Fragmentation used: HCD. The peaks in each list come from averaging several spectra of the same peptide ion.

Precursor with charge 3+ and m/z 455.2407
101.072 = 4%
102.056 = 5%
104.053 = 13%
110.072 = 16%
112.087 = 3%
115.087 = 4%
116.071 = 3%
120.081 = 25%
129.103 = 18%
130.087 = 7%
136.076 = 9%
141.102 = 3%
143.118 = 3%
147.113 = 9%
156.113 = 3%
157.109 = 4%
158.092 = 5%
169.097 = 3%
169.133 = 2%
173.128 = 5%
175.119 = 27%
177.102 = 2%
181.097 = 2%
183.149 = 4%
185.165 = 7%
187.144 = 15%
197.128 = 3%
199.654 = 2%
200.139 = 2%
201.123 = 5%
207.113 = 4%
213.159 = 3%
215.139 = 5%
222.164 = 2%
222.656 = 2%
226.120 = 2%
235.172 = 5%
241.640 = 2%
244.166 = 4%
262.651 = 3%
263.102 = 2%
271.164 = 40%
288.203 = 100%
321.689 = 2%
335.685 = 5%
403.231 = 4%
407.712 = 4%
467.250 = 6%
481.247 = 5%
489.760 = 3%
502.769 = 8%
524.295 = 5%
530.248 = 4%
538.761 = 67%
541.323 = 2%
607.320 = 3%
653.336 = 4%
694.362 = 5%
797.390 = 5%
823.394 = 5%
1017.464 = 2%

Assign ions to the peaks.
175.119 is y1; 288.203 is y2; 403.231 is y3; 607.320 is y5; 823.394 is y7; 157.109 is b2 2+; 541.323 is b4; 271.164 is b4 2+; 335.685 is b5 2+; 407.712 is b7 2+; 481.247 is b8 2+; 538.761 is b9 2+; 158.092 is y1-NH3; 524.295 is b4-NH3; 262.651 is b4-NH3 2+; 653.336 is b5-NH3; 797.390 is b7-NH3; 530.248 is b9-NH3 2+; 263.102 is internal FD; 102.056 is E immonium; 112.087 is R-NH3 immonium; 120.081 is F immonium

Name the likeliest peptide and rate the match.
1. RRIDESGFDIR - 0.99

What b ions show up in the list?
b2, b4, b5, b7, b8 and b9.

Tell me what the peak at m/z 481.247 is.
At m/z 481.247 the ion is b8 2+, which denotes the first 8 residues (RRIDESGF), charge 2+.

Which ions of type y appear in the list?
y1, y2, y3, y5 and y7.

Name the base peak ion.
You are looking at y2 at m/z 288.203, which corresponds to the last 2 residues (IR), charge 1+.